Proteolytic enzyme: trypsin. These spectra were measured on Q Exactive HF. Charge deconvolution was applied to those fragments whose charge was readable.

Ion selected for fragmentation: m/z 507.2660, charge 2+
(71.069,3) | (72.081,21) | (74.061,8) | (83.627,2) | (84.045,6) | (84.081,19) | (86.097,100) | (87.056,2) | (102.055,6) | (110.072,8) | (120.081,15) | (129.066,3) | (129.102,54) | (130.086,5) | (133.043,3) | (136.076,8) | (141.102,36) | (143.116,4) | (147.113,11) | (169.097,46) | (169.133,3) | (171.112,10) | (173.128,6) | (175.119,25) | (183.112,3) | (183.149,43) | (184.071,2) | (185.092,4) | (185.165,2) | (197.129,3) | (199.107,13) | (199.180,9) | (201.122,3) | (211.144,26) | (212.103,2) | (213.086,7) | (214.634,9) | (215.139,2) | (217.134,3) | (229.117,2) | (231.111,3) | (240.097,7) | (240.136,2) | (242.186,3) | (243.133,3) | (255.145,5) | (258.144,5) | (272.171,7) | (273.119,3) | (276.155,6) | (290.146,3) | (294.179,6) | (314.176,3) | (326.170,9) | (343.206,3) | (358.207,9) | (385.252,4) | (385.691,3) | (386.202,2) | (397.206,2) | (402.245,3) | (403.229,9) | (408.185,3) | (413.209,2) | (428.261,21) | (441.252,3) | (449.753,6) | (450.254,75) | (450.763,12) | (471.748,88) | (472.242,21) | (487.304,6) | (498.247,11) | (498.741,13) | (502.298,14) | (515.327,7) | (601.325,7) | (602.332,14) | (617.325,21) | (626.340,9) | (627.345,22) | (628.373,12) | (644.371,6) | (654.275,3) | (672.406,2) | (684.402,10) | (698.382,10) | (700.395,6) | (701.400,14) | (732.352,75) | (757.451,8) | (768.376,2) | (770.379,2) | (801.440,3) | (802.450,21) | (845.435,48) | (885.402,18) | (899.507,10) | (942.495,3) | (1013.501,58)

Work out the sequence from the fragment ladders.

Precursor record: m/z 507.2660 | charge 2+ | neutral mass 1012.517 Da.

We read the y series from the C-terminus, starting from water plus a proton (19.018):
y1 175.119: +156.101 = R
y2 290.146: +115.027 = D
y3 403.229: +113.083 = L/I
y4 502.298: +99.069 = V
y5 617.325: +115.027 = D
y6 732.352: +115.027 = D
y7 845.435: +113.083 = L/I
y8 942.495: +97.060 = P
Remainder from the last y ion to MH+: 71.03 = A

b series, read from the N-terminus, beginning at a proton (1.007):
b2 169.097: +168.090 = possibly A + P
b4 397.206: +228.109 = possibly D + L/I, or E + V, or M + P

The matching peptide is APIDDVIDR; 1012.519 Da is its calculated mass. Note that the steps do not separate L from I.

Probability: 0.99
Labelled peaks:
* 175.119 = y1
* 290.146 = y2
* 403.229 = y3
* 502.298 = y4
* 617.325 = y5
* 732.352 = y6
* 845.435 = y7
* 942.495 = y8
* 471.748 = y8^2+
* 169.097 = b2
* 397.206 = b4
* 273.119 = y2-NH3
* 386.202 = y3-NH3
* 141.102 = a2
* 326.170 = internal-PID
* 72.081 = V immonium
* 86.097 = L/I immonium